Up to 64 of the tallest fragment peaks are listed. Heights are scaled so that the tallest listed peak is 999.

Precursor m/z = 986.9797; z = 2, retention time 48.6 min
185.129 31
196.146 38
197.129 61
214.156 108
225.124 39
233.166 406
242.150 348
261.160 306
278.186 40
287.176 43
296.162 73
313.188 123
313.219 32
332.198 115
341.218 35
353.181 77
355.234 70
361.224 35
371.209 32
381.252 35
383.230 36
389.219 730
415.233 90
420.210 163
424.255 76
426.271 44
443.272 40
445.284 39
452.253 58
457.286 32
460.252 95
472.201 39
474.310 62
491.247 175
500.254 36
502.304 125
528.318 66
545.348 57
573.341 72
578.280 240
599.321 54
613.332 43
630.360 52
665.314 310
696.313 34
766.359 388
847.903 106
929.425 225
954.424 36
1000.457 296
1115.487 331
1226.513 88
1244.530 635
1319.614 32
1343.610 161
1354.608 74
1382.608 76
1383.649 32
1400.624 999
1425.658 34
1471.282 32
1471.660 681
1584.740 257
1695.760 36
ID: FLQLAGVEDAYTSSAGS(+27.99)TK (0.65) or FLQLAGVEDAYTSSAGST(+27.99)K (0.20)
Localization is not certain.
Protein: Small ribosomal subunit protein uS5 (FUG_LOCUS289739, A0A2H3FY04)
Residues: 191-209
Organism: Gibberella zeae
Observed mass: 1971.945 Da
Peak identities, taking the likeliest candidate: int LA = 185.129, int LQ-CO = 214.156, a2 = 233.166, int LQ = 242.150, b2 = 261.160, int QLA = 313.188, int LAGV = 341.218, int LQL = 355.234, a3 = 361.224, b3-H2O = 371.209, b3 = 389.219, y4 = 420.210, int LQLA = 426.271, a4 = 474.310, y5 = 491.247, b4 = 502.304, a5 = 545.348, b5 = 573.341, y6 = 578.280, b6-NH3 = 613.332, b6 = 630.360, y7 = 665.314, y8 = 766.359, y17-H2O 2+ = 847.903, y9 = 929.425, y10 = 1000.457, y11 = 1115.487, y12-H2O = 1226.513, y12 = 1244.530, y13 = 1343.610, y14-H2O = 1382.608, y14 = 1400.624, y15 = 1471.660, y16 = 1584.740, y17-NH3 = 1695.760

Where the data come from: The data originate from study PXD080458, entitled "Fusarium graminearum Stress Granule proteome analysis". Organism(s): Fusarium graminearum. Experimental condition: extract: stress granule-enriched fraction. The proteins underwent trypsin digestion. Instrument used: Q Exactive.